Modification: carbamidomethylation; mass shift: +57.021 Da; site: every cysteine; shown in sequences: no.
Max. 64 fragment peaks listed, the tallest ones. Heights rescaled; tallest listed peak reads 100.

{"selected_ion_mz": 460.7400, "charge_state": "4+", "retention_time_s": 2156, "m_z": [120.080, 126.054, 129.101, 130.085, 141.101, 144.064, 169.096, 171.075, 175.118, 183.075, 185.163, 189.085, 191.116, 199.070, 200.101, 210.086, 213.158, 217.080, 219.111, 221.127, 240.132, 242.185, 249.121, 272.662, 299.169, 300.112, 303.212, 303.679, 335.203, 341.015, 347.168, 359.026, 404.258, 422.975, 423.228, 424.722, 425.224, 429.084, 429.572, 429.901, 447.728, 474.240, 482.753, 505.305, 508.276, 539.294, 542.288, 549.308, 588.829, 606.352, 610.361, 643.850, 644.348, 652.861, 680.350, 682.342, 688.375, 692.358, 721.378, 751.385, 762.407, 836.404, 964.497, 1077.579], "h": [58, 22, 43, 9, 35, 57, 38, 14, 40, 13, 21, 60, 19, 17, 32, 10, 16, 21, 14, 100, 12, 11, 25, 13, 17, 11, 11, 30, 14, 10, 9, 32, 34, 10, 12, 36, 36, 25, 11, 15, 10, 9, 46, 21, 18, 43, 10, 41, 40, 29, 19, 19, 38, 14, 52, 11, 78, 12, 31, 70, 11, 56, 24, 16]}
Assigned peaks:
y1 +R	175.118
y2 +K	303.212
y3 +T	404.258
y4 +T	505.305
y5 +T	606.352
y5++	303.679
y6 +D	721.378
y7 +D	836.404
y8 +K	964.497
y8++	482.753
y9 +L	1077.579
y9++	539.294
y10++ +V	588.829
y11++ +Q	652.861
y12++ +A	688.375
y13+++ +F	508.276
b2 +DT	217.080
y8-NH3++	474.240
y11-H2O++	643.850
y11-NH3++	644.348
b2-H2O	199.070
a2	189.085
internal-VL-CO	185.163
internal-FA-CO	191.116
internal-AQ	200.101
internal-VL	213.158
internal-FA	219.111
internal-TF-CO	221.127
internal-LK	242.185
internal-TF	249.121
internal-AQV	299.169
internal-FAQ	347.168
immonium F	120.080
Proposed peptide: DTTFAQVLKDDTTTKR
How sure: 0.90
Formula: C78H130N22O29; Mass error: -3.5 ppm; Matched intensity: 59%; Cleavages seen: 14 of 15; From protein: CCR4-NOT transcription complex subunit 9 (CNOT9, Q92600); Residues: 259-274; Neutral mass: 1838.931 Da

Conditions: Taxonomy: Homo sapiens. Protein cleavage by trypsin. These are HCD spectra.